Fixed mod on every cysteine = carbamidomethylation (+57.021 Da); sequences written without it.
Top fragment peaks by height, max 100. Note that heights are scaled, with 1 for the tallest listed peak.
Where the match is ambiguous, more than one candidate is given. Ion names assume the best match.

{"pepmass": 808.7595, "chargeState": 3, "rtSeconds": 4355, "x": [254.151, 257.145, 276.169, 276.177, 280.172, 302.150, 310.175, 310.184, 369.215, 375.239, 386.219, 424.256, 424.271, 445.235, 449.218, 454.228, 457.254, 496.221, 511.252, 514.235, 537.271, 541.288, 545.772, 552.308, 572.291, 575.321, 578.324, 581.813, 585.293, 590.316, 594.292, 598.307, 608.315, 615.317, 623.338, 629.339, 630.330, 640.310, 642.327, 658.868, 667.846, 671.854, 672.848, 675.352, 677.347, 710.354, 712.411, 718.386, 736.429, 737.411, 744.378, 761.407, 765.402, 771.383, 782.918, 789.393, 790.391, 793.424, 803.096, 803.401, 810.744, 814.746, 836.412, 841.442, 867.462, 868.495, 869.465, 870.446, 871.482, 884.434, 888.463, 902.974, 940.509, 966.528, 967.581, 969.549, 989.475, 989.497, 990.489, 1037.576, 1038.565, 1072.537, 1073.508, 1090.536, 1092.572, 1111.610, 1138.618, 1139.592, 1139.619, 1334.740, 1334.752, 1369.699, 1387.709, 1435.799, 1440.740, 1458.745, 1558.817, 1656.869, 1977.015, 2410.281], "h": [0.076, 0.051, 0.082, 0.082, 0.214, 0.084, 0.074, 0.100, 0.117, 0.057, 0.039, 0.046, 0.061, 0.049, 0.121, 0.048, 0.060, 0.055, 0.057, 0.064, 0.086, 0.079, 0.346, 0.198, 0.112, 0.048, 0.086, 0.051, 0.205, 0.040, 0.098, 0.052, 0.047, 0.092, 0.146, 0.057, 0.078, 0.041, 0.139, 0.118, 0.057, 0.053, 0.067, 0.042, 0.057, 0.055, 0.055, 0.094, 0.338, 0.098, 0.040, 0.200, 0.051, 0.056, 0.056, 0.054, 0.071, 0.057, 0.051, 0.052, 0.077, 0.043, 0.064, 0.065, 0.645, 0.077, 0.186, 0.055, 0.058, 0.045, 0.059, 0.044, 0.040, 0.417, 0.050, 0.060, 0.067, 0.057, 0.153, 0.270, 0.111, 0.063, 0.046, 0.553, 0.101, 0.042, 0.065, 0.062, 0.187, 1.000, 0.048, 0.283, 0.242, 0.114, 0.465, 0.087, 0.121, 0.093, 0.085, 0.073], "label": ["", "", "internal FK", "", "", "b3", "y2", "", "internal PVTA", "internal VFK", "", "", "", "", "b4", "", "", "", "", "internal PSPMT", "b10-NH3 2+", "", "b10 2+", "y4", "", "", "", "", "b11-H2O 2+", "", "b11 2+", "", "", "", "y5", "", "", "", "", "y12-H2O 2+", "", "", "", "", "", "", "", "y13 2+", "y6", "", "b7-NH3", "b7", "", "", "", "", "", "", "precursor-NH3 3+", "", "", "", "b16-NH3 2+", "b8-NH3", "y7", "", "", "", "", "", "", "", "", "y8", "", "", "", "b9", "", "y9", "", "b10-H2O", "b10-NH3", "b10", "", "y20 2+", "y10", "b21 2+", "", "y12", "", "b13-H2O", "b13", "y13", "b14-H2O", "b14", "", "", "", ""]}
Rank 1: AMVFKPSPMTPVTAVMLAEIYK [99%]
Theoretical neutral mass: 2423.2667 Da | Error: -4.1 ppm | Share of listed intensity explained: 61% | Cleavages seen: 16 of 21

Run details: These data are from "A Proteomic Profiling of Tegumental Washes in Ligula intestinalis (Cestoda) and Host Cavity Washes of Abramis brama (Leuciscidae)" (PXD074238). Recorded for this sample: extract: PBS wash with protease inhibitors. Enzyme used for proteolysis: trypsin. Instrument | timsTOF Pro.